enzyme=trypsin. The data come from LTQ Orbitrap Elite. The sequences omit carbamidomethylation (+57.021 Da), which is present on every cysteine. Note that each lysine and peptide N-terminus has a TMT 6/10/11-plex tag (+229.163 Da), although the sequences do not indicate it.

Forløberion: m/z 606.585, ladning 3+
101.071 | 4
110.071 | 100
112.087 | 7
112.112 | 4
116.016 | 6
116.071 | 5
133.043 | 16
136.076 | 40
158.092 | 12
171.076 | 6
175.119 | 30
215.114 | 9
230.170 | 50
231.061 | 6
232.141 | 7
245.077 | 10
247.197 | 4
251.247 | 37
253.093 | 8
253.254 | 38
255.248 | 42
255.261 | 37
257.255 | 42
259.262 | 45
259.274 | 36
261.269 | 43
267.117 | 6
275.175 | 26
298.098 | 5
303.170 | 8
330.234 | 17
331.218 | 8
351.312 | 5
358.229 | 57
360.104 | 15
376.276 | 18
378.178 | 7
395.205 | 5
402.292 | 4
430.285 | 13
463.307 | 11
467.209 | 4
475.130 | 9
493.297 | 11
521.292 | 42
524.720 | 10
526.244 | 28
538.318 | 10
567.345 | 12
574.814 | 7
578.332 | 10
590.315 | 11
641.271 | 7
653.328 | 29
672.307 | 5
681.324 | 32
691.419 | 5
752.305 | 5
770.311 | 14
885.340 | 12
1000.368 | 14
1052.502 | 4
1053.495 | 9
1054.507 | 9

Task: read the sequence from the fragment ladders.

The precursor ion at m/z 606.585 carries charge 3+, so its neutral mass is 1816.733 Da.

We read the y series from the C-terminus, starting from water plus a proton (19.018):
y1 175.119: +156.101 = R
y2 232.141: +57.022 = G
y3 395.205: +163.064 = Y
y4 526.244: +131.039 = M
y5 641.271: +115.027 = D
y6 770.311: +129.040 = E
y7 885.340: +115.029 = D
y8 1000.368: +115.028 = D
What is left from the last y ion to MH+: 817.37 = an unresolved gap

b series, read from the N-terminus, beginning at a proton (1.007):
b1 358.229: +357.222 = Q with the terminal +229.16
b2 521.292: +163.063 = Y
b3 681.324: +160.032 = C(+57.02)

The complement of y 1000.368 lies 137.06 from b 681.324: H

Record: peptide QYCHDDEDMYGR, matched; mass 1816.735 Da, calculated.

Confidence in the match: 99%
Assigned peaks:
immonium Q: 101.071
immonium H: 110.071
immonium R-NH3: 112.087
immonium C(cam): 133.043
immonium Y: 136.076
y1-NH3: 158.092
y1: 175.119
y2-NH3: 215.114
tag ion: 230.170
internal DD: 231.061
y2: 232.141
internal DE: 245.077
internal HD: 253.093
internal CH: 298.098
a1: 330.234
b1: 358.229
internal DDE: 360.104
y3-NH3: 378.178
y3: 395.205
b5(2+): 467.209
internal DDED: 475.130
a2: 493.297
b2: 521.292
b6(2+): 524.720
y4: 526.244
y5: 641.271
a3: 653.328
b3: 681.324
y6-H2O: 752.305
y6: 770.311
y7: 885.340
y8: 1000.368